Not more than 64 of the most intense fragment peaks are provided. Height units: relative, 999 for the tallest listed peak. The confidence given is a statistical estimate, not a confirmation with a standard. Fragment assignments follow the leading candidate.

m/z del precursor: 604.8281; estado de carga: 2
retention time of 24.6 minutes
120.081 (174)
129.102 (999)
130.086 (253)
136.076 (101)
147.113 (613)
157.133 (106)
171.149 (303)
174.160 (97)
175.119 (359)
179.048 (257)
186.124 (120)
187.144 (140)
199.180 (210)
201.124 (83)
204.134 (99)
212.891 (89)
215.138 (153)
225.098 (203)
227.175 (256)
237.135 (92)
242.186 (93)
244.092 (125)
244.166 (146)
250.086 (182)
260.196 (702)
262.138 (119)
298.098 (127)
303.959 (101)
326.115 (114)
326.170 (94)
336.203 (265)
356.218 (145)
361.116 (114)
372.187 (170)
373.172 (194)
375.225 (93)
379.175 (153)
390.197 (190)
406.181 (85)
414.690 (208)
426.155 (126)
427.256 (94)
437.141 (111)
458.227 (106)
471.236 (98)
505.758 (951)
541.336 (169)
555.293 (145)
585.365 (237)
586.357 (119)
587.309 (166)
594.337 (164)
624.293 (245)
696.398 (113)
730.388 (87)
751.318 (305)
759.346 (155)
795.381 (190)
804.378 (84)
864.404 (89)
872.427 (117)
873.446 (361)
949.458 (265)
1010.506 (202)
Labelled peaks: y1+ +K 147.113 | y2+ +L 260.196 | y3+ +D 375.225 | y5+ +PL 585.365 | y7+ +C[Carbamidomethyl]Q 873.446 | y8+ +H 1010.506 | y8++ 505.758 | y9++ +V 555.293 | b3+ +VVH 336.203 | b5+ +C[Carbamidomethyl]Q 624.293 | b8+ +PLD 949.458 | y1-H2O+ 129.102 | y1-NH3+ 130.086 | y2-H2O+ 242.186 | y6-NH3+ 696.398 | a2+ 171.149 | int. PLD 326.170 | int. HC[Carbamidomethyl]Q 426.155
Matches: {"VVHC[Carbamidomethyl]QPLDLK": "secure, 99%"}
Mods: carbamidomethylation on C4
Formula: C53H89N15O15S
Mass error: +2.7 ppm
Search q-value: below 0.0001
Stretches of unproven order: C4-Q5, P6-L7

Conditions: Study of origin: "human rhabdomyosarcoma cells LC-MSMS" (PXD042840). Taxon: Homo sapiens. The sample: strain: RD cell line; EV-A71 strain H; material: cells; medium: DMEM with 2% FBS; treatment: EV-A71 infection + Pien Tze Huang; dose: 20 µg/mL Pien Tze Huang; MOI 0.01; time: 24 h. Proteins were subjected to digestion with trypsin. Mass spectrometer: Q Exactive HF. Fragmentation method: HCD.